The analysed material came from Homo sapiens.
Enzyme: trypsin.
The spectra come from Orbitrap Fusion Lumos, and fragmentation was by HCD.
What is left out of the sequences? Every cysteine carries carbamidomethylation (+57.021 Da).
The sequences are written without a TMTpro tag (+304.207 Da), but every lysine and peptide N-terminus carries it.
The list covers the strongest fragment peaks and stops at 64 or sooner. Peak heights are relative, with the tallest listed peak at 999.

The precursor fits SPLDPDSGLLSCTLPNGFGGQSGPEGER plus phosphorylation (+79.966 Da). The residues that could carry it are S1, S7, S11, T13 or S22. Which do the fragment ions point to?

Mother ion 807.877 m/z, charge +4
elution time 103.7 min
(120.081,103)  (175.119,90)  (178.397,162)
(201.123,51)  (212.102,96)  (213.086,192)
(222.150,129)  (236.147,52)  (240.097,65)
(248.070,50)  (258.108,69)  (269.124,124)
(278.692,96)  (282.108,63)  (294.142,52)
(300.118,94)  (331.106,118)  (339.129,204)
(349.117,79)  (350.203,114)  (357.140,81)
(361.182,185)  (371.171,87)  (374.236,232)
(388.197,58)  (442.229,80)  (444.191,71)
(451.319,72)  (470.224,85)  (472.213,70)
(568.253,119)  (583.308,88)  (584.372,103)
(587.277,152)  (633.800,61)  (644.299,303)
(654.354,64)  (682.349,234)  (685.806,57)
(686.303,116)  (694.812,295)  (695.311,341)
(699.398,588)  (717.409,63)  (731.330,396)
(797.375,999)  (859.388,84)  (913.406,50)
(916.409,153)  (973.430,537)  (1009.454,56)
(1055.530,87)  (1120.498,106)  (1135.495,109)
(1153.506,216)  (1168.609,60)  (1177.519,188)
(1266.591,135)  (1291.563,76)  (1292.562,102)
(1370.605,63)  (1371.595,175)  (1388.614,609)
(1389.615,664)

Localized to S1: S[Phospho]PLDPDSGLLSCTLPNGFGGQSGPEGER. Judged by b3 at 682.349, b4 at 797.375 and b6 at 1009.454, the fit is to S1 and not to S7. ion(s): b3 at 682.349, b4 at 797.375 and b8 at 1153.506 | fits: S1 | does not fit: S11. The ion evidence from b3 at 682.349, b4 at 797.375 and b8 at 1153.506 matches a modified S1 and not a modification on T13.

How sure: confident, 99%
Peak labels:
120.08 → imm F
175.12 → y1
201.12 → internal LS
212.10 → internal PN
213.09 → internal DP
248.07 → internal SC
269.12 → internal PNG
282.11 → internal PDS-H2O
294.14 → y5 2+
300.12 → internal PDS
331.11 → internal SCT-H2O
349.12 → internal SCT
357.14 → internal PDSG
361.18 → y3
470.22 → internal PDSGL
472.21 → b1
583.31 → internal PDSGLL
584.37 → b3-H3PO4
587.28 → y5
644.30 → y6
654.35 → a3
682.35 → b3
685.81 → y14-H2O 2+
686.30 → y14-NH3 2+
694.81 → y14 2+
695.31 → y14 2+ isotope
699.40 → b4-H3PO4
731.33 → y7
797.38 → b4
859.39 → y8
916.41 → y9
973.43 → y10
1009.45 → b6
1055.53 → b8-H3PO4
1120.50 → y11
1135.50 → b8-H2O
1153.51 → b8
1168.61 → b9-H3PO4
1177.52 → y12
1266.59 → b9
1291.56 → y13
1292.56 → y13 isotope
1370.61 → y14-H2O
1371.60 → y14-NH3
1388.61 → y14
1389.62 → y14 isotope